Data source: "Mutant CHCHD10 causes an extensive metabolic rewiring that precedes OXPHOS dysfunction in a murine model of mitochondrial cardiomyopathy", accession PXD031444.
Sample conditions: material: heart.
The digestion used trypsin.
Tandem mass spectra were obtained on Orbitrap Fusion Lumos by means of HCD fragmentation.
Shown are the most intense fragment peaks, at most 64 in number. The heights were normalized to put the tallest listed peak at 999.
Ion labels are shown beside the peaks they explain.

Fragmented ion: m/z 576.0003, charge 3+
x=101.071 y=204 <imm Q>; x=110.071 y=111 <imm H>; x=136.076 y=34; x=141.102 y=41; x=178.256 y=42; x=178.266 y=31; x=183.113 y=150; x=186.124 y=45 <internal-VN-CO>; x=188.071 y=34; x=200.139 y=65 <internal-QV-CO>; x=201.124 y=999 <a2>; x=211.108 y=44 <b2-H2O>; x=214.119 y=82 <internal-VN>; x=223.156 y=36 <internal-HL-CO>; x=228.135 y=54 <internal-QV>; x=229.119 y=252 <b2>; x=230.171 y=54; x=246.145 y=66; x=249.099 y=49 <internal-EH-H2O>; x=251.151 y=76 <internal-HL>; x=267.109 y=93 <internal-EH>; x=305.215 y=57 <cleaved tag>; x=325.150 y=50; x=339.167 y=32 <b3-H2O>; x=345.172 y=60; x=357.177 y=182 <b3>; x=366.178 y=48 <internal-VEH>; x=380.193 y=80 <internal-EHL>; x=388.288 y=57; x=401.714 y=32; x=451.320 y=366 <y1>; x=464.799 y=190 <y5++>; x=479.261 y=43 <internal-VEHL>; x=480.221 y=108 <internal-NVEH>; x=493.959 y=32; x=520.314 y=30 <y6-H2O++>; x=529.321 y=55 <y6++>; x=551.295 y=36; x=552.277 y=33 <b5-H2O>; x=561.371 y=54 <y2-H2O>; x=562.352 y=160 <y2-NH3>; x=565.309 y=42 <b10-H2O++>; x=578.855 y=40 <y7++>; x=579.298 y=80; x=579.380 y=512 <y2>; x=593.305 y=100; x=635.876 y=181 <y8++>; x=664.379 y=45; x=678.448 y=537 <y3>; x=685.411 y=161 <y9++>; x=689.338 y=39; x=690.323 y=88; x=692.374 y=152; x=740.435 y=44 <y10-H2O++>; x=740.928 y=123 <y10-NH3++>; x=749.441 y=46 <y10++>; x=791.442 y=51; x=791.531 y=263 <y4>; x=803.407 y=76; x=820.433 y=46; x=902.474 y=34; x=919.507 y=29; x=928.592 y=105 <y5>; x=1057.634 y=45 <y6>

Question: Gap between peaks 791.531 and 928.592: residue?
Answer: Here the gap is 137.061, a match for histidine (H) with its residue mass of 137.059.

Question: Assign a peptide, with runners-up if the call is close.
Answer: DLQVNVEHLVQK[TMTpro] [99%]

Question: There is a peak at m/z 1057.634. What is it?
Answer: The m/z 1057.634 peak is y6, meaning the last 6 residues (EHLVQK), charge 1+.

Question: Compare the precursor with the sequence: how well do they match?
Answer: The computed m/z is 575.9988; the error is therefore +2.6 ppm.